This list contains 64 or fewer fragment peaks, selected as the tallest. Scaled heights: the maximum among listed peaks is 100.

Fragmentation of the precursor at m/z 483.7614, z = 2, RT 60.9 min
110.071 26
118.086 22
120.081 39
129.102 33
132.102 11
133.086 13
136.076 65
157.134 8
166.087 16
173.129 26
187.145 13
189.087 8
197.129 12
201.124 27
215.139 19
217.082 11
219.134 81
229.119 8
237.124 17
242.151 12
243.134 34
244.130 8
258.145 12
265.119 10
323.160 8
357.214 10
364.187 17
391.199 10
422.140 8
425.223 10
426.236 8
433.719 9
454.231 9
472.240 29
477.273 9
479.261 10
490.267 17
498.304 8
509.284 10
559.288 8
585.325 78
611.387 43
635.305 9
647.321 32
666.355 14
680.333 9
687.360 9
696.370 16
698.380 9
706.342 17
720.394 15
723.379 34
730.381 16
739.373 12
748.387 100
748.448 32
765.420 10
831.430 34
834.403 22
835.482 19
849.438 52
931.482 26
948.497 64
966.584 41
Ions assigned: 118.09 is y1, 219.13 is y2, 258.15 is b2, 357.21 is b3, 472.24 is b4, 585.33 is b5, 748.39 is b6, 849.44 is b7, 425.22 is b7^2+, 201.12 is y2-H2O, 364.19 is y3-H2O, 477.27 is y4-H2O, 454.23 is b4-H2O, 730.38 is b6-H2O, 831.43 is b7-H2O, 720.39 is a6, 229.12 is EV internal, 237.12 is YT-CO internal, 265.12 is YT internal, 136.08 is immonium Y
Best candidate: KEVDIYTV
Confidence: 0.99
Formula: C44H71N9O15
Calculated mass: 965.5070 Da
Precursor error: +1.3 ppm
Intensity explained: 44%
Bonds covered: 6 of 7
Residues the ladder does not order: K1-E2

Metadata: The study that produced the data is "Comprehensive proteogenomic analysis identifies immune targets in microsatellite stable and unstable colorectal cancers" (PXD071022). The sample under study is from Homo sapiens. The peptides under study were measured in the absence of a protease digestion step. The peptides were measured on Orbitrap Ascend.